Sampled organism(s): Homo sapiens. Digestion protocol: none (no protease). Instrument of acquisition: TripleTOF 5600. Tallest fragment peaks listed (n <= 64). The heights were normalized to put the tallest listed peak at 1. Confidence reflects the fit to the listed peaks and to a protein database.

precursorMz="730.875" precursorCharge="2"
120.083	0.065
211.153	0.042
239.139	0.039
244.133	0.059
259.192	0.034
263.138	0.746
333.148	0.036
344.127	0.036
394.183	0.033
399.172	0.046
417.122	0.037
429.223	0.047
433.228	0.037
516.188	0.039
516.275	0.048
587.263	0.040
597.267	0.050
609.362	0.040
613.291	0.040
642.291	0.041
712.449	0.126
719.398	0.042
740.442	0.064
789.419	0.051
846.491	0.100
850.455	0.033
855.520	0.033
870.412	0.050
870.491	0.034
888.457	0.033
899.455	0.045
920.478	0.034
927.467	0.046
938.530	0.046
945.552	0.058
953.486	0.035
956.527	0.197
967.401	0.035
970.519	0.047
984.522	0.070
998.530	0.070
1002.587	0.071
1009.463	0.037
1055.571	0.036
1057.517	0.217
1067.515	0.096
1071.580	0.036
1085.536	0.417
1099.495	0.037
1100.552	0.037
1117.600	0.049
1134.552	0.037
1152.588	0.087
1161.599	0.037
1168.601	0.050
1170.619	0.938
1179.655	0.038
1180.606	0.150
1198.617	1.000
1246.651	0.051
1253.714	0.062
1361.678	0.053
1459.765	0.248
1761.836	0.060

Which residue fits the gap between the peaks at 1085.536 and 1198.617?
That is a gap of 113.081, so it matches leucine or isoleucine (L/I) (residue mass 113.084).

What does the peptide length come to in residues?
14 residues long.

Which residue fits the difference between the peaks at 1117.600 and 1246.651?
Here the gap is 129.051, a match for glutamate (E) with its residue mass of 129.043.

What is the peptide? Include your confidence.
- VDEDGVVRGASIPF [99%]

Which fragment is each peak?
m/z 120.083: imm(F)
m/z 263.138: y2
m/z 516.188: b5
m/z 516.275: y5-H2O
m/z 597.267: b6-H2O
m/z 846.491: y8
m/z 927.467: b9
m/z 945.552: y9
m/z 1002.587: y10
m/z 1067.515: b11-H2O
m/z 1085.536: b11
m/z 1100.552: y11-NH3
m/z 1117.600: y11
m/z 1170.619: a12
m/z 1180.606: b12-H2O
m/z 1198.617: b12
m/z 1246.651: y12
m/z 1361.678: y13